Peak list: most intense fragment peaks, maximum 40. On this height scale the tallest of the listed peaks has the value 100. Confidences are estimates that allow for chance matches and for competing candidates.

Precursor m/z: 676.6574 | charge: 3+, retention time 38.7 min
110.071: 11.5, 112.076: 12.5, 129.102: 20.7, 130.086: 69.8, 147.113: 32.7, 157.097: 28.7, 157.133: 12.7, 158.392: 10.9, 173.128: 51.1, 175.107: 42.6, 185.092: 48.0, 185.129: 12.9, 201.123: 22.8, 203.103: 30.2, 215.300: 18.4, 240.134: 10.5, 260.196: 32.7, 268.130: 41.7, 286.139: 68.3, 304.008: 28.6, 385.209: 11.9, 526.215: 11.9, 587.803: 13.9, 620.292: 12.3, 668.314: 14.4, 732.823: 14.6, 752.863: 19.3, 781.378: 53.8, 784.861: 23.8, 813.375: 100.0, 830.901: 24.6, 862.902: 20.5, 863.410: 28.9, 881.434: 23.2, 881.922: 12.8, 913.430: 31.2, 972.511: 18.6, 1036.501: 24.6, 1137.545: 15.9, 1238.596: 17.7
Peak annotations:
  129.102 y1-H2O
  130.086 y1-NH3
  147.113 y1
  157.097 int(VG)
  173.128 int(TV-CO)
  175.107 a2
  185.092 b2-H2O
  201.123 int(TV)
  203.103 b2
  260.196 y2
  286.139 b3-H2O
  385.209 b4-H2O
  668.314 y12-H2O++
  732.823 y13-NH3++
  752.863 y14-CH4SO++
  781.378 y15-CH4SO++
  784.861 y14++
  813.375 y15++
  830.901 y16-CH4SO++
  862.902 y16++
  863.410 y16++ isotope
  881.434 y17-CH4SO++
  913.430 y17++
  972.511 y9-CH4SO
  1036.501 y9
  1137.545 y10
  1238.596 y11
Proposed sequence: TTTVGSQDTTGAM[+15.9949]TRDEIK
Confidence: 99%
Mods: oxidation on M13; Theoretical neutral mass: 2026.9477 Da; Matched intensity: 81%; Bonds covered: 9 of 18; From protein: Aconitate hydratase B (acnB, A0AAI8QH17); Measured neutral mass: 2026.950 Da; Residues whose order the peaks leave open: S6-D8, G11-E17

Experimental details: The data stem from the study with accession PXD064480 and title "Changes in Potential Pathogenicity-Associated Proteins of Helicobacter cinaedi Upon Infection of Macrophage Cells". Taxonomy: Helicobacter cinaedi CCUG 18818 = ATCC BAA-847. The sample: strain: ATCC BAA-847. The digesting enzyme was trypsin. Which instrument? Q Exactive HF.